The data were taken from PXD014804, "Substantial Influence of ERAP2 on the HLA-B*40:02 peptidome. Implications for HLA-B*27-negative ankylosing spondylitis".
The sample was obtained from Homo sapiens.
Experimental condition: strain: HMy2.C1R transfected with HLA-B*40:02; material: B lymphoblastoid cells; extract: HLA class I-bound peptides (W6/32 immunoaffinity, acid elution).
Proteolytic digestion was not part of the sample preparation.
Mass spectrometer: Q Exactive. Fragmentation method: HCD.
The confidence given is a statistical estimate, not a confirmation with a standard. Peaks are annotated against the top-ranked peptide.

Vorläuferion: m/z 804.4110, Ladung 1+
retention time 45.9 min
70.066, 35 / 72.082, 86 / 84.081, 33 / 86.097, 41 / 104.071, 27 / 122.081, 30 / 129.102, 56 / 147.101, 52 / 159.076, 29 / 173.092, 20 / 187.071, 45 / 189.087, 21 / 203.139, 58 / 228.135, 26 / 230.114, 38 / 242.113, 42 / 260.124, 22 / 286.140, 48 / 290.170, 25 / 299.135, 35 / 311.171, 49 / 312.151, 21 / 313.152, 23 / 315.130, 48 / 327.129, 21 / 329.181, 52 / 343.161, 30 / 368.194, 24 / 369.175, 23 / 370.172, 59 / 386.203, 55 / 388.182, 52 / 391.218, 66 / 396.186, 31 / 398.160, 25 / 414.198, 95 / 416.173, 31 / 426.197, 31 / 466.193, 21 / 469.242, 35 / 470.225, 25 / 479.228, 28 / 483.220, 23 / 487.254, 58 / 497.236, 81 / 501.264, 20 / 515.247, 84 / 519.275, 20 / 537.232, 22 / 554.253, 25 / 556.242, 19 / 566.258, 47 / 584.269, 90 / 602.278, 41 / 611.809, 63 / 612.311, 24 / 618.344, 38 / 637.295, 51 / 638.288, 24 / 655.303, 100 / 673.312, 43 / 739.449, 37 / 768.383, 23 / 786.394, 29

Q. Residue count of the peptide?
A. Length: 9 residues.

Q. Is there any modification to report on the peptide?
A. No, there is none to report.

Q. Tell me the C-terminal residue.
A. Leucine or isoleucine, i.e. L/I.

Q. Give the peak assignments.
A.
  203.139 y2 +AL
  290.170 y3 +S
  391.218 y4 +T
  519.275 y6 +GA
  618.344 y7 +V
  187.071 b2 +GE
  286.140 b3 +V
  343.161 b4 +G
  414.198 b5 +A
  515.247 b6 +T
  602.278 b7 +S
  673.312 b8 +A
  501.264 y6-H2O
  396.186 b5-H2O
  497.236 b6-H2O
  584.269 b7-H2O
  655.303 b8-H2O
  159.076 a2
  386.203 a5
  487.254 a6
  786.394 prec-H2O
  173.092 int AT
  189.087 int TS
  228.135 int VGA
  230.114 int GAT
  242.113 int ATS-H2O
  260.124 int ATS
  329.181 int VGAT
  72.082 V immonium
  86.097 L/I immonium

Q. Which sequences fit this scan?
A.
1. GEVGATSAL (near certain)

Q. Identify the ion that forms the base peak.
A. The peak at m/z 655.303 comes from b8-H2O, that is, the first 8 residues (GEVGATSA), charge 1+ after loss of water.

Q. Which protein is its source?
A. Large ribosomal subunit protein uL11 (RPL12, P30050), residues 20 to 28.

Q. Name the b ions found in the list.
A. b2, b3, b4, b5, b6, b7 and b8.